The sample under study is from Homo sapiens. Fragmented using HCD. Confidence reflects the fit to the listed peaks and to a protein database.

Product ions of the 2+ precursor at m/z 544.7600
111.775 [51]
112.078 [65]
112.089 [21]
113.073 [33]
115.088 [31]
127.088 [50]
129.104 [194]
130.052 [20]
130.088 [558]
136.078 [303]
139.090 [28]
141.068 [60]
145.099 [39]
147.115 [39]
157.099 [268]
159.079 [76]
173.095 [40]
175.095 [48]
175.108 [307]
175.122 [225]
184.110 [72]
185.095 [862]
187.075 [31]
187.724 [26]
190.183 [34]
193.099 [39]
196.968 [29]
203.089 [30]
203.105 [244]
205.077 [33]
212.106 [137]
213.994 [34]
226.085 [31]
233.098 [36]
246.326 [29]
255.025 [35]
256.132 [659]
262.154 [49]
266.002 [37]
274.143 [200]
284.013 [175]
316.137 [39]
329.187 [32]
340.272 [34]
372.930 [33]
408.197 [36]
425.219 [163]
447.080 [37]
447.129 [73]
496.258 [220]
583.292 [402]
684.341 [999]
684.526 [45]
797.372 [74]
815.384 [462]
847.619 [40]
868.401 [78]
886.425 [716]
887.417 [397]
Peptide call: TTAMTSAYSR
Chance of being right: 0.99
Modified residues: none
Calculated monoisotopic mass: 1087.4968 Da
Explained intensity: 68%
Bonds covered: 8 of 9
Protein's organism: Homo sapiens
Order taken from the database: none
Ion assignments:
111.775 [51] = unknown
112.078 [65] = unknown
112.089 [21] = immonium R-NH3
113.073 [33] = unknown
115.088 [31] = unknown
127.088 [50] = unknown
129.104 [194] = unknown
130.052 [20] = unknown
130.088 [558] = unknown
136.078 [303] = immonium Y
139.090 [28] = unknown
141.068 [60] = int SA-H2O
145.099 [39] = int TA-CO
147.115 [39] = unknown
157.099 [268] = unknown
159.079 [76] = int SA
173.095 [40] = int TA
175.095 [48] = unknown
175.108 [307] = a2
175.122 [225] = y1
184.110 [72] = unknown
185.095 [862] = b2-H2O
187.075 [31] = unknown
187.724 [26] = unknown
190.183 [34] = unknown
193.099 [39] = unknown
196.968 [29] = unknown
203.089 [30] = int AM
203.105 [244] = b2
205.077 [33] = unknown
212.106 [137] = unknown
213.994 [34] = unknown
226.085 [31] = unknown
233.098 [36] = int MT
246.326 [29] = unknown
255.025 [35] = unknown
256.132 [659] = b3-H2O
262.154 [49] = y2
266.002 [37] = unknown
274.143 [200] = b3
284.013 [175] = unknown
316.137 [39] = unknown
329.187 [32] = unknown
340.272 [34] = unknown
372.930 [33] = unknown
408.197 [36] = y7²⁺
425.219 [163] = y3
447.080 [37] = unknown
447.129 [73] = unknown
496.258 [220] = y4
583.292 [402] = y5
684.341 [999] = y6
684.526 [45] = unknown
797.372 [74] = y7-H2O
815.384 [462] = y7
847.619 [40] = unknown
868.401 [78] = unknown
886.425 [716] = y8
887.417 [397] = unknown